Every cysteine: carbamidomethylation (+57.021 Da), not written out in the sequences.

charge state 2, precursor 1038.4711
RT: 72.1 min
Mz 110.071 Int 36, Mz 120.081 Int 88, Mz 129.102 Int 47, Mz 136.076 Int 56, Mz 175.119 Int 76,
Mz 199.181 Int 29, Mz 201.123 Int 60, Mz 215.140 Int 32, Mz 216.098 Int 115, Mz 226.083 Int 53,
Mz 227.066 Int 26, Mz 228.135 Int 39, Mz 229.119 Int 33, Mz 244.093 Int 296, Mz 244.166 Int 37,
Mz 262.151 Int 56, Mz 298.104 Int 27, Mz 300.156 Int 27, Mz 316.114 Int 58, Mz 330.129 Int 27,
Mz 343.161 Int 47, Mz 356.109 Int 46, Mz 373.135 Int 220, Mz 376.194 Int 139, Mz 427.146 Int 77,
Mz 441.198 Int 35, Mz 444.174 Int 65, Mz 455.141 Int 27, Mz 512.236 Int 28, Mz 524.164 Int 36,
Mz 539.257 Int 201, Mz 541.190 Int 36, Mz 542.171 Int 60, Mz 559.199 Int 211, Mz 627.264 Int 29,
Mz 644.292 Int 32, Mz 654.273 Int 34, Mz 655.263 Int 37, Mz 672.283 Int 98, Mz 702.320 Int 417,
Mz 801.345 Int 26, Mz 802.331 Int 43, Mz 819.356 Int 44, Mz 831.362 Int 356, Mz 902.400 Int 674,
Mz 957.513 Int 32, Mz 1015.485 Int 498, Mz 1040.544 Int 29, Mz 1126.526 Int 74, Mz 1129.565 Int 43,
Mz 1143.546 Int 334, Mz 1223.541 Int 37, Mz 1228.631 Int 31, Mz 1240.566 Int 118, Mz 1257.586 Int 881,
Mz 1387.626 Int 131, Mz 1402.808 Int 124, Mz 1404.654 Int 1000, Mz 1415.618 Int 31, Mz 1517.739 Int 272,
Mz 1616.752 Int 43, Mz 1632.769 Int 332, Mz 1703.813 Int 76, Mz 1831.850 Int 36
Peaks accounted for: {"120.081": "imm(F)", "136.076": "imm(Y)", "175.119": "y1", "201.123": "int(DL-28)", "216.098": "a2", "226.083": "b2-18", "227.066": "b2-17", "229.119": "int(DL)", "244.093": "b2", "262.151": "y2", "298.104": "int(EAD-18)", "300.156": "int(ADL)", "316.114": "int(EAD)", "330.129": "int(EEA)", "356.109": "b3-17", "373.135": "b3", "376.194": "y3", "427.146": "b4-17", "444.174": "b4", "539.257": "y4", "541.190": "b5-18", "542.171": "b5-17", "559.199": "b5", "644.292": "a6", "654.273": "b6-18", "655.263": "b6-17", "672.283": "b6", "702.320": "y5", "801.345": "b7-18", "802.331": "b7-17", "819.356": "b7", "831.362": "y6", "902.400": "y7", "1015.485": "y8", "1126.526": "y9-17", "1143.546": "y9", "1240.566": "y10-17", "1257.586": "y10", "1387.626": "y11-17", "1404.654": "y11", "1517.739": "y12", "1632.769": "y13", "1703.813": "y14"}
Best candidate: NEEADLFNQLAEYYNSR, probability 99%
Monoisotopic mass: 2074.9232 Da
Precursor mass error: +2.1 ppm
Share of listed intensity explained: 90%
Backbone bonds with an ion: 15 of 16
Order taken from the database: N1-E2

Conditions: The digestion used trypsin. The instrument used was Orbitrap Exploris 480.